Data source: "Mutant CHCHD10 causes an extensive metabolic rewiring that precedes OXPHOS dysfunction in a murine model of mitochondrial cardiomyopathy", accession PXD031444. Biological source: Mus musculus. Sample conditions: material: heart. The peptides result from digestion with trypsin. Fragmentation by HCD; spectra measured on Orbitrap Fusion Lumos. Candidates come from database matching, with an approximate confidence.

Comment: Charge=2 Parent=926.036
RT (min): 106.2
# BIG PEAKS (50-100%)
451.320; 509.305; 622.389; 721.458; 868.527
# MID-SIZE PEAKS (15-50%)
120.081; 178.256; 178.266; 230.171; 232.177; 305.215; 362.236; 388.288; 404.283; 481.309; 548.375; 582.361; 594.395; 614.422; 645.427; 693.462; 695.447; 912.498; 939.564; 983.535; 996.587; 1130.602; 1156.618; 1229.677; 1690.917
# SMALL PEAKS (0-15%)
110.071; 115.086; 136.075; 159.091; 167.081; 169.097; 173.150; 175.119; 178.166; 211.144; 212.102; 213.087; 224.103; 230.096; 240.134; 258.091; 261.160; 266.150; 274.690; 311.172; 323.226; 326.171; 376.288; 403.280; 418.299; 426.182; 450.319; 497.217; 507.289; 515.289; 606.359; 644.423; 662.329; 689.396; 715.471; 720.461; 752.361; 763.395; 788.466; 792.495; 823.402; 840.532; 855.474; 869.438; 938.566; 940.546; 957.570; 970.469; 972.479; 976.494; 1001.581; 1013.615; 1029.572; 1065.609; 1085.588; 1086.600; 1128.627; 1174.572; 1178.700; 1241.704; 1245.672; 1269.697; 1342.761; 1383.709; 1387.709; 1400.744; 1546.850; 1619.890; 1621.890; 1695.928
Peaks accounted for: 120.081: imm. F, 261.160: FL internal, 305.215: whole tag, 362.236: b1, 451.320: y1, 481.309: a2, 509.305: b2, 582.361: y2, 594.395: a3, 622.389: b3, 693.462: a4, 695.447: y3, 721.458: b4, 840.532: a5, 855.474: y4, 868.527: b5, 912.498: y5, 939.564: b6, 983.535: y6, 996.587: b7, 1128.627: a8, 1130.602: y7, 1156.618: b8, 1229.677: y8, 1241.704: a9, 1269.697: b9, 1342.761: y9, 1400.744: b10
Likeliest peptide: [+304.2071]-GFLVFAGC[+57.0215]LMK[+304.2071]
Posterior probability: 0.90
Modified residues: a TMTpro tag on the N-terminus, carbamidomethylation on C8 and a TMTpro tag on K11
Explained intensity: 57%
Bonds covered: 10 of 10
Taxon: Mus musculus
Observed mass: 1850.057 Da
Residues the ladder does not order: none
Likely also present: [+304.2071]-VPITQNPC[+57.0215]PPLK[+304.2071]EC[+57.0215]PPC[+57.0215]AAPDLLGGPSVFIFPPK[+304.2071], 5+, precursor 926.11. Ions: 548.375: y2, 614.422: b3, 645.427: y3, 715.471: b4, 792.495: y4, 957.570: b6